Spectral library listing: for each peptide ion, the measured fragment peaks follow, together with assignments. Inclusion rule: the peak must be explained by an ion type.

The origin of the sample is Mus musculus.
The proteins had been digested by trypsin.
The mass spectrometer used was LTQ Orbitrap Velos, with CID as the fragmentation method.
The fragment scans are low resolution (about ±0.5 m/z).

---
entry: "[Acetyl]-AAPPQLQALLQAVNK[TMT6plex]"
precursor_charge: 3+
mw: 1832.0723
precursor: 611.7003
mz_array: [376.2, 377.2, 490.3, 491.3, 589.4, 660.5, 672.7, 748.4, 776.8, 788.6, 819.4, 825.2]
intensity_array: [26.9, 6.0, 100.0, 20.9, 23.8, 10.2, 35.9, 8.2, 26.4, 11.2, 6.8, 90.7]
label: ["y1", "y1 iso1", "y2", "y2 iso1", "y3", "y4", "b13^2", "b7", "y12^2", "y5", "b8", "y13^2"]
Est. probability: 99%